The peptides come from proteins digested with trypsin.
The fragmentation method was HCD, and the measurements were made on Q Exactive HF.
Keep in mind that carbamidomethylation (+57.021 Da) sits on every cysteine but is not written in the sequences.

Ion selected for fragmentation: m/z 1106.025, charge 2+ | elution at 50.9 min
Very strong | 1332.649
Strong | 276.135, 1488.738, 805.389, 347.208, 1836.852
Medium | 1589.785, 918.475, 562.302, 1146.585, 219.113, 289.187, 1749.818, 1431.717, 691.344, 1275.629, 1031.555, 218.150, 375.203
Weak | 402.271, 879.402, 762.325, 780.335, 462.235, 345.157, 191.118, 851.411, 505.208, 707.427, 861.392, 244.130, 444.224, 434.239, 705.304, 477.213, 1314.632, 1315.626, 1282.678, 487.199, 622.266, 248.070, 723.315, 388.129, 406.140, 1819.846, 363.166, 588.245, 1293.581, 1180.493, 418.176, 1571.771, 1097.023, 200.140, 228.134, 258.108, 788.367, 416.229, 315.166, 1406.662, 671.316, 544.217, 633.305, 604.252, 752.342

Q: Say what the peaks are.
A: y2 (218.150); y3 (289.187); y4 (402.271); y5 (562.302); y6 (691.344); y7 (805.389); y8 (918.475); y9 (1031.555); y10 (1146.585); y11 (1275.629); y12 (1332.649); y13 (1431.717); y14 (1488.738); y15 (1589.785); y16 (1749.818); y17 (1836.852); b2 (219.113); b3 (276.135); b4 (375.203); b5 (462.235); b6 (622.266); b7 (723.315); b8 (780.335); b9 (879.402); b12 (1180.493); b13 (1293.581); b14 (1406.662); y2-H2O (200.140); y7-NH3 (788.367); y12-H2O (1314.632); y12-NH3 (1315.626); y15-H2O (1571.771); b5-H2O (444.224); b6-H2O (604.252); b7-H2O (705.304); b8-H2O (762.325); b9-H2O (861.392); a2 (191.118); a4 (347.208); a5 (434.239); a8 (752.342); a9 (851.411); parent-H2O^2 (1097.023); internal IN (228.134); internal GVS (244.130); internal SC (248.070); internal AGVS (315.166); internal CLA (345.157); internal SCTG (406.140); internal CTGV (418.176)

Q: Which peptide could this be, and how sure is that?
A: FAGVSCTGVGEDIINECLAAK - very high, 99%

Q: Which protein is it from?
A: Isoaspartyl peptidase/L-asparaginase (sll0422, P74383), residues 216 to 236.